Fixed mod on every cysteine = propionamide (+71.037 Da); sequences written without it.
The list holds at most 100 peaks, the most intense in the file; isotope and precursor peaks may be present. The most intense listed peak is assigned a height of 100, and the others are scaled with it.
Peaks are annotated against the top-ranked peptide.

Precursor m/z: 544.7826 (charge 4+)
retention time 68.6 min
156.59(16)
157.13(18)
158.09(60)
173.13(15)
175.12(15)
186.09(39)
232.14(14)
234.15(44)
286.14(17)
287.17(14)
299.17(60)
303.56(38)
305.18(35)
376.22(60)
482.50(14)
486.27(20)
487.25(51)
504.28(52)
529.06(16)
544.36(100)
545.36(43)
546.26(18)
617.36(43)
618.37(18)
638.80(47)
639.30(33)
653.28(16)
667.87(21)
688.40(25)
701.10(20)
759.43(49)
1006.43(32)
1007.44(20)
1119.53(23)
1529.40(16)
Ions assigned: 158.09 [a2], 186.09 [b2], 234.15 [y2], 287.17 [y3-18], 299.17 [b3], 305.18 [y3], 376.22 [y4], 486.27 [y5-18], 487.25 [y5-17], 504.28 [y5], 617.36 [y6], 688.40 [y7], 759.43 [y8]
Candidate sequences:
1. NALTTQM[Oxidation]YHDIIAALQAASK - fairly high
Chemical formula: C94H154N26O31S
Theoretical neutral mass: 2175.0994 Da
Matched intensity: 49%
Species: Bos taurus
Observed mass: 2175.101 Da
Order taken from the database: N1-A2, T4-I12, S19-K20

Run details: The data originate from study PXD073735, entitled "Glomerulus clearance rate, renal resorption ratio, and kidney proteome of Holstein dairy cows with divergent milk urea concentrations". The sample was obtained from Bos taurus. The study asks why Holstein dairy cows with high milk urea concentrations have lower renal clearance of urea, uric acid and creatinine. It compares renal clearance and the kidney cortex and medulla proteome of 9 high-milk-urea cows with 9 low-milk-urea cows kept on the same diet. Sample conditions: strain: German Holstein; material: kidney cortex and medulla; medium: total mixed ration, 15% crude protein. The protease used was trypsin. Tandem mass spectra were obtained on Q Exactive HF.